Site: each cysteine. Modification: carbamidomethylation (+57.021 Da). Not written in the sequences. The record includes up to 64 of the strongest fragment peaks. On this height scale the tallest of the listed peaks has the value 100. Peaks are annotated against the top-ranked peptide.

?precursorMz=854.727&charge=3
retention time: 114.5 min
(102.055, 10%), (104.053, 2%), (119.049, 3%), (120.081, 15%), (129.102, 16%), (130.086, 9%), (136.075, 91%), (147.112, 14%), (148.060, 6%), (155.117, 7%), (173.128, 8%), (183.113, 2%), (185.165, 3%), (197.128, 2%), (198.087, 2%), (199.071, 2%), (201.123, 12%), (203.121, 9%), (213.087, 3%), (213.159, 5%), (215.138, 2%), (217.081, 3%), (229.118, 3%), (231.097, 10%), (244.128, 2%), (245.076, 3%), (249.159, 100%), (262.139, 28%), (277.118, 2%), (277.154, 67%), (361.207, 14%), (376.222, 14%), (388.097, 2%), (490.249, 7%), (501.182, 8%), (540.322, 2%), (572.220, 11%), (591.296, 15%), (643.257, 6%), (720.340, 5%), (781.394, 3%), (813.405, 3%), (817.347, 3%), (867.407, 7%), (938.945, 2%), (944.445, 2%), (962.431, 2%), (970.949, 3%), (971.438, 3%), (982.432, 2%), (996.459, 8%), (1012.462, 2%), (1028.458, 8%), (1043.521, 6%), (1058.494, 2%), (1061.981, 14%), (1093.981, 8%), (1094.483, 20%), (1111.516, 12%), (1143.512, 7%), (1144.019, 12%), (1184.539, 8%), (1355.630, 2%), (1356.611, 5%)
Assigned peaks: 249.16: a2, 136.08: Imm-Y, 277.15: b2, 262.14: y2, 129.10: y1-H2O, 120.08: Imm-F, 591.30: y5, 147.11: y1, 1061.98: y18-CH4SO^2+, 376.22: b3, 361.21: y3, 201.12: int(EV-CO), 1144.02: y19^2+ iso1, 1111.52: y19-CH4SO^2+, 102.06: Imm-E, 231.10: int(ET), 130.09: y1-NH3, 996.46: y17-CH4SO^2+, 1028.46: y17^2+, 1093.98: y18^2+, 867.41: y7, 1143.51: y19^2+, 490.25: y4, 213.16: int(LV), 720.34: y6, 185.17: int(LV-CO), 217.08: int(DE-CO), 213.09: int(ET-H2O), 229.12: int(EV), 245.08: int(DE), 970.95: y16^2+, 277.12: int(FE), 982.43: y8, 244.13: y2-H2O, 962.43: y16-NH3^2+, 938.95: y16-CH4SO^2+, 104.05: Imm-M
Plausible peptides:
- YLVMDEADRILNM(+15.99)DFETEVDK	99%
Modifications: oxidation on M13; Elemental formula: C110H172N26O40S2; Calculated monoisotopic mass: 2561.1666 Da; Bonds covered: 12 of 20; Species: Homo sapiens; Measured neutral mass: 2561.159 Da; Residues whose order the peaks leave open: Y1-L2, E6-M13

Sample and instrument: The sample derives from Homo sapiens. The sample: material: T lymphocyte nuclei; extract: TiO2 phosphopeptide enrichment; silac mix: resting vs IL-2 stimulated 5 min. Protein digestion was performed with trypsin. For these spectra the fragmentation method was HCD.